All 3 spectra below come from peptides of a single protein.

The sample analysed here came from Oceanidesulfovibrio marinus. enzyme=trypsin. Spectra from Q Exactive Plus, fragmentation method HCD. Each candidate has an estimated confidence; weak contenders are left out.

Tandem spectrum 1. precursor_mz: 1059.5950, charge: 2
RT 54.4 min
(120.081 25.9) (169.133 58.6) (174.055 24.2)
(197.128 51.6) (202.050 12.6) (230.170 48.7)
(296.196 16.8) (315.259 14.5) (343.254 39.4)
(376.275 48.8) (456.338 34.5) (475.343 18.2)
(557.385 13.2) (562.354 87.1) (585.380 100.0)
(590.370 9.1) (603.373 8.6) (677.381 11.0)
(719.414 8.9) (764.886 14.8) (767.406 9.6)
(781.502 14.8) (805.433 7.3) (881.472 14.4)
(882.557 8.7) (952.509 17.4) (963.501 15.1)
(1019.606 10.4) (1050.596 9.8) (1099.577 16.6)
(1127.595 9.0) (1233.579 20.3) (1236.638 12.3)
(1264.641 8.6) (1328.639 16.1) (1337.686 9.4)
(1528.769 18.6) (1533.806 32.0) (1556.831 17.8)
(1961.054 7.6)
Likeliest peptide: (tmt)-LLEPVTHFAGFDWK(tmt) [0.99]
Assignments:
* 376.275 = y1 +K(tmt)
* 562.354 = y2 +W
* 677.381 = y3 +D
* 881.472 = y5 +GF
* 952.509 = y6 +A
* 1099.577 = y7 +F
* 1236.638 = y8 +H
* 1337.686 = y9 +T
* 1533.806 = y11 +PV
* 767.406 = y11^2+
* 343.254 = b1 +(tmt)-L
* 456.338 = b2 +L
* 585.380 = b3 +E
* 781.502 = b5 +PV
* 882.557 = b6 +T
* 1019.606 = b7 +H
* 1556.831 = b12
* 315.259 = a1
* 557.385 = a3
* 1050.596 = p-18^2+
* 169.133 = int(PV-28)
* 197.128 = int(PV)
* 120.081 = F immonium
* 230.170 = intact tag

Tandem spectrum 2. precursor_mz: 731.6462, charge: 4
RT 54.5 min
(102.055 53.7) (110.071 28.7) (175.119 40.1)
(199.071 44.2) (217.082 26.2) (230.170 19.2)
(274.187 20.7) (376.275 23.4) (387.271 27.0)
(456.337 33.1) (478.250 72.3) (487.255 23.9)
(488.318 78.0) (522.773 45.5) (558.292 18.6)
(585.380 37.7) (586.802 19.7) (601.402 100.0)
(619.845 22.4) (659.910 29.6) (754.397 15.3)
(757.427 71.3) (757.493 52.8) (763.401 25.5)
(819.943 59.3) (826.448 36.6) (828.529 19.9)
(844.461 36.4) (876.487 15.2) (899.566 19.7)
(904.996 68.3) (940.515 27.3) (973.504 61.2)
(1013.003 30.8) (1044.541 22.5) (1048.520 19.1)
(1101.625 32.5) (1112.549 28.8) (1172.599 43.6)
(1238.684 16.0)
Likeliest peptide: (tmt)-LLEGDSEAAGILEASHSDAAGVLTLVR [0.99]
Assignments:
* 175.119 = y1 +R
* 274.187 = y2 +V
* 387.271 = y3 +L
* 488.318 = y4 +T
* 601.402 = y5 +L
* 757.493 = y7 +GV
* 828.529 = y8 +A
* 899.566 = y9 +A
* 1101.625 = y11 +SD
* 1238.684 = y12 +H
* 619.845 = y12^2+
* 763.401 = y15^2+ +EAS
* 819.943 = y16^2+ +L
* 876.487 = y17^2+ +I
* 904.996 = y18^2+ +G
* 940.515 = y19^2+ +A
* 456.337 = b2 +(tmt)-LL
* 585.380 = b3 +E
* 757.427 = b5 +GD
* 844.461 = b6 +S
* 973.504 = b7 +E
* 1044.541 = b8 +A
* 1172.599 = b10 +AG
* 1013.003 = b18^2+
* 1048.520 = b19^2+ +A
* 1112.549 = b21^2+ +AG
* 754.397 = y15-18^2+
* 826.448 = b6-18
* 199.071 = int(SE-18)
* 217.082 = int(SE)
* 102.055 = E immonium
* 110.071 = H immonium
* 230.170 = intact tag

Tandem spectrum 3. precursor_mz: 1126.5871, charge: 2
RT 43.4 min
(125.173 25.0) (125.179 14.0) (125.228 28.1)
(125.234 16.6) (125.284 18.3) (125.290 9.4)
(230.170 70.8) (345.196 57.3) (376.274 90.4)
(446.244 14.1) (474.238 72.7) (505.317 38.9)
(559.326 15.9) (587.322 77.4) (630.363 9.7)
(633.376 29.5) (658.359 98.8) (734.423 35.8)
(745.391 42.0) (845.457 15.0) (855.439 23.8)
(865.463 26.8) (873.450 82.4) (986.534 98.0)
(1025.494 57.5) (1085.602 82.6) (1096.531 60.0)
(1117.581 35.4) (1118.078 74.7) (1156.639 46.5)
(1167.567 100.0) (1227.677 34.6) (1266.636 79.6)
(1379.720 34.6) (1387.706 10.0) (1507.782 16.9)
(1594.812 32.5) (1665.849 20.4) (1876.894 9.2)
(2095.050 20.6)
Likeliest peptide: (tmt)-DELASQIVAAC(cam)MTQEK(tmt) [0.99]
Assignments:
* 376.274 = y1 +K(tmt)
* 505.317 = y2 +E
* 633.376 = y3 +Q
* 734.423 = y4 +T
* 865.463 = y5 +M
* 1025.494 = y6 +C(cam)
* 1096.531 = y7 +A
* 1167.567 = y8 +A
* 1266.636 = y9 +V
* 1379.720 = y10 +I
* 1507.782 = y11 +Q
* 1594.812 = y12 +S
* 1665.849 = y13 +A
* 345.196 = b1 +(tmt)-D
* 474.238 = b2 +E
* 587.322 = b3 +L
* 658.359 = b4 +A
* 745.391 = b5 +S
* 873.450 = b6 +Q
* 986.534 = b7 +I
* 1085.602 = b8 +V
* 1156.639 = b9 +A
* 1227.677 = b10 +A
* 1387.706 = b11 +C(cam)
* 1876.894 = b15
* 855.439 = b6-18
* 446.244 = a2
* 559.326 = a3
* 630.363 = a4
* 845.457 = a6
* 1117.581 = p-18^2+
* 1118.078 = p-17^2+
* 230.170 = intact tag

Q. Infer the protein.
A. Ferrous iron transport protein B (feoB, A0ABX6NLI3).

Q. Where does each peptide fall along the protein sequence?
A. LLEGDSEAAGILEASHSDAAGVLTLVR (214-240), DELASQIVAACMTQEK (263-278), LLEPVTHFAGFDWK (675-688).

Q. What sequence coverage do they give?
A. Sequence coverage is 7% (57 of 835 residues).